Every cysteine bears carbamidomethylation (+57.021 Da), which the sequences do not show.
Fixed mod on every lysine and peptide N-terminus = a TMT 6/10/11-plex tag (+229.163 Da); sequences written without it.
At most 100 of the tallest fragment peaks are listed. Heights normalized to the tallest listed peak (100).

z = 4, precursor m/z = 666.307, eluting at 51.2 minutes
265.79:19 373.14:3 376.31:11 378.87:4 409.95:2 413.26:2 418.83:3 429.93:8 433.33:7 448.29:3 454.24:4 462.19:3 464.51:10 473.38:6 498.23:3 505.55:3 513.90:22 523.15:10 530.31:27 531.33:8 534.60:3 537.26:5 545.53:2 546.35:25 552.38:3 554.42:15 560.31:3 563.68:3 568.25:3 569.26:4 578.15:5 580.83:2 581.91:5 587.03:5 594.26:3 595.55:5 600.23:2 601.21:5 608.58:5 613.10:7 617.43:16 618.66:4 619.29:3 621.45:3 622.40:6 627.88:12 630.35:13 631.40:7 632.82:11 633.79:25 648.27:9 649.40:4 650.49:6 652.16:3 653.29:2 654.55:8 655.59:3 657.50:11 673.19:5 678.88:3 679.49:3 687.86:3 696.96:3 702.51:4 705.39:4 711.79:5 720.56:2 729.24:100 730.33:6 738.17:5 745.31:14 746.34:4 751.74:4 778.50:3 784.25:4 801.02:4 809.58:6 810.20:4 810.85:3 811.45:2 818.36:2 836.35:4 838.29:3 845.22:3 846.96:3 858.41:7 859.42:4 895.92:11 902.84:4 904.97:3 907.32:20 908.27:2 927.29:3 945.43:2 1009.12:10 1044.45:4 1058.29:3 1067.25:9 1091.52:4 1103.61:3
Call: MQAGQISVQSS(ph)EPSS(ph)PEPGK (likely, 70%) / MQAGQISVQS(ph)SEPSS(ph)PEPGK (long shot, 15%) / MQAGQISVQSSEPS(ph)S(ph)PEPGK (long shot, 10%)
From protein: Zinc finger E-box-binding homeobox 1 (ZEB1, P37275)
Taxon: Homo sapiens
Identified fragments (best match):
265.79  y3++
376.31  y1+
433.33  y2+
530.31  y3+
531.33  y3+ M+1
554.42  y8++
560.31  b3+
617.43  b4+
630.35  b10++
729.24  b12-H3PO4++
745.31  b5+
746.34  b5+ M+1
858.41  b6+
945.43  b7+
1044.45  b8+
1067.25  b17++

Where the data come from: The sample derives from Homo sapiens. Sample conditions: strain: HEK293T; material: cells; extract: phosphopeptide enrichment (Fe-NTA); fraction: 4. Proteins were proteolysed with trypsin. MS/MS on Orbitrap Fusion Lumos, fragmentation by CID. MS2 resolution: low (0.5 m/z tolerance).